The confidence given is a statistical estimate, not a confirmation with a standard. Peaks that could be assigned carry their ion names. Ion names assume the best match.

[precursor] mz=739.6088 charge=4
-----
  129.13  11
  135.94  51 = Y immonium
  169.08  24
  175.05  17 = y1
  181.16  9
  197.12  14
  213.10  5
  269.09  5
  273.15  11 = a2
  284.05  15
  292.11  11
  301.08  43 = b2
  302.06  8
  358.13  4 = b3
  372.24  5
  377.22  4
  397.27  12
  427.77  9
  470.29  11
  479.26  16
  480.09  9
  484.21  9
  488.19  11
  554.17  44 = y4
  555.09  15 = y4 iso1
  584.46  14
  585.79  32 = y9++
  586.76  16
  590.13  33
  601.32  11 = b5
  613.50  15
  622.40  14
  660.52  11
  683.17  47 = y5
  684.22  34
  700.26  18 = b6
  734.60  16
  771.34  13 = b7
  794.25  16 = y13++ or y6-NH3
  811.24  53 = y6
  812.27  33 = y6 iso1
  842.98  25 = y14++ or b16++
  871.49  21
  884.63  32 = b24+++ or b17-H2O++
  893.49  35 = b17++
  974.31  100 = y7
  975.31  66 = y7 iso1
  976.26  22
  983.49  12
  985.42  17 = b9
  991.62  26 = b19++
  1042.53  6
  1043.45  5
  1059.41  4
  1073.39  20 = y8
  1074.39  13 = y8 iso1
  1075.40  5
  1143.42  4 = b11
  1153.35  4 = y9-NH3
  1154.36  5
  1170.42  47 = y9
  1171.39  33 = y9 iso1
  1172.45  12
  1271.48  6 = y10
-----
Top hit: YHGDKVATIGTKPDSNTPVYQESYER (0.99)
Formula: C129H195N35O45
Mass error: +0.5 ppm
Matched intensity: 66%
Backbone bonds with an ion: 15 of 25
Residues the ladder does not order: Y1-H2, D4-K5, T8-I9, G10-T11, K12-N16, S23-E25

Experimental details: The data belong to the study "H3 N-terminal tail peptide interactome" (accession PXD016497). The sample was obtained from Xenopus laevis. Conditions of this sample: material: egg extract; extract: biotinylated H3.3 N-terminal tail peptide pull-down, streptavidin beads. The peptides come from proteins digested with trypsin. Peptides were fragmented with HCD and the spectra were recorded on Orbitrap Fusion. Expect fragment mass errors of up to 0.5 m/z.